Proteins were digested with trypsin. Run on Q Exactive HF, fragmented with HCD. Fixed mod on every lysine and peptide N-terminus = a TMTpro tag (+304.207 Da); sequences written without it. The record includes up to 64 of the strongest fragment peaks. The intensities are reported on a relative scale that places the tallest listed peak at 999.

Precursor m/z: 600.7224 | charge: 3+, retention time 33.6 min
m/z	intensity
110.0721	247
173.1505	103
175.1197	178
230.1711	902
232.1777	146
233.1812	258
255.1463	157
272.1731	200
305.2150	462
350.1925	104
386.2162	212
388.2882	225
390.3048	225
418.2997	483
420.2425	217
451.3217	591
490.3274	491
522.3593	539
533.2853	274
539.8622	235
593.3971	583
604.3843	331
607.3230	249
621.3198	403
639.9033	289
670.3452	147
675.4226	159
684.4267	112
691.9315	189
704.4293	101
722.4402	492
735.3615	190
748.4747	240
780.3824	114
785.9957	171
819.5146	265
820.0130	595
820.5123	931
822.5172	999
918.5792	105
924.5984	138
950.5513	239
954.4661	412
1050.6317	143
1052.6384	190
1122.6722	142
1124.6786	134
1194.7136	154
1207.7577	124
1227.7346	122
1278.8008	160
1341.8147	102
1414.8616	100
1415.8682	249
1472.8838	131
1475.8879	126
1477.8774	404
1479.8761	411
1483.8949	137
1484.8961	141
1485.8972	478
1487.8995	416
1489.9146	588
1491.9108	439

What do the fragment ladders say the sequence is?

At charge 3+, a precursor m/z of 600.7224 gives a neutral mass of 1799.145 Da.

y series, C-terminal end first, starting from the mass of water plus a proton (19.018):
y1 451.3217: +432.3039 = K(+304.21)
y2 522.3593: +71.0376 = A
y3 593.3971: +71.0378 = A
y4 722.4402: +129.0431 = E
y6 950.5513: +228.1111 = maybe D + L/I, or E + V, or M + P; order not shown
From the end of the y ladder to the whole peptide (MH+): 849.60 = maybe K(+304.21) + L/I, after taking off the terminal +304.21; order not shown

b ladder as read from the N-terminus, with a proton (1.007) as the base:
b1 418.2997: +417.2924 = L/I with the terminal +304.21
b 1207.7577: +789.4580 = residues not identified by this step
b 1278.8008: +71.0431 = A
Beyond the last b ion, up to the whole peptide (MH+, less water): 503.34 = maybe A + K(+304.21); order not shown

b 418.2997 plus y 950.5513 differs from the neutral mass plus two protons by 432.31 = K(+304.21)

Partial sequence: LK<gap 228.1111>EAAK. Read L as L or I.

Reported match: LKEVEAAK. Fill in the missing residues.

EV accounts for the 228.1111 gap (calc. 228.111).
Total: 1799.134 Da calculated, 1799.145 Da from the precursor.

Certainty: 99%
Fragment matches: 305.2150: cleaved tag; 390.3048: a1; 418.2997: b1; 451.3217: y1; 490.3274: b3^2+; 522.3593: y2; 539.8622: b4^2+; 593.3971: y3; 604.3843: b5^2+; 639.9033: b6^2+; 675.4226: b7^2+; 691.9315: y7^2+; 704.4293: y4-H2O; 722.4402: y4; 950.5513: y6; 1207.7577: b5; 1278.8008: b6